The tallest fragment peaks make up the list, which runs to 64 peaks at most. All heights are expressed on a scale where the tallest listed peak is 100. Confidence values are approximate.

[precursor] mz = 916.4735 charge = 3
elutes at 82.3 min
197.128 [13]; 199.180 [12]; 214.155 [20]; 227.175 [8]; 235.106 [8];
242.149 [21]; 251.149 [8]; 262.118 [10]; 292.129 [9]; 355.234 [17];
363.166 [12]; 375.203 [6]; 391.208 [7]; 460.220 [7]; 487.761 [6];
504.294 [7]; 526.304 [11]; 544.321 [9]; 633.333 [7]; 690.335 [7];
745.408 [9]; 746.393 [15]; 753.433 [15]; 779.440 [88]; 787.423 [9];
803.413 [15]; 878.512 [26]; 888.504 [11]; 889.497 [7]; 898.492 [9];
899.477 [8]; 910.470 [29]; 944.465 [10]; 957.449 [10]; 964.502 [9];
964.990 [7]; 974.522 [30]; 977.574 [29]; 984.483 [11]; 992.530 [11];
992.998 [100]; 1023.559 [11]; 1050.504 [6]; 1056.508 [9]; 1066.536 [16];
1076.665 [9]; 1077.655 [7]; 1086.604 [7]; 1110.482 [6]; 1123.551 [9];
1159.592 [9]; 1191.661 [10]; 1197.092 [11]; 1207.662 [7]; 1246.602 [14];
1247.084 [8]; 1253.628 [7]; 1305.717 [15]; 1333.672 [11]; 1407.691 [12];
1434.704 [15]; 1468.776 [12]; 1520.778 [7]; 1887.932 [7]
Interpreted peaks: 544.32: y5; 974.52: y8; 487.76: y8++; 1159.59: y10; 1333.67: y12; 1434.70: y13; 1887.93: y17; 944.47: y17++; 993.00: y18++; 1066.54: y19++; 1123.55: y20++; 1197.09: y21++; 1253.63: y22++; 242.15: b2; 355.23: b3; 526.30: y5-H2O; 984.48: y18-NH3++; 745.41: b6-H2O; 746.39: b6-NH3; 214.16: a2; 910.47: prec-H2O+++; 199.18: int. LL-CO; 227.18: int. LL; 262.12: int. FN; 375.20: int. LFN
Call: QLLFNFPPDQITSSGQPFWSGPKR [0.90]
Precursor error: +4.3 ppm
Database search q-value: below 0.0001
Taxon: Nasonia vitripennis
Precursor neutral mass: 2746.399 Da

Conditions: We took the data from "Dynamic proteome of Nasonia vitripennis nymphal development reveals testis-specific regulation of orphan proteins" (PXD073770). The analysed material came from Nasonia vitripennis. Cleaved with trypsin. The mass spectrometer was Q Exactive HF.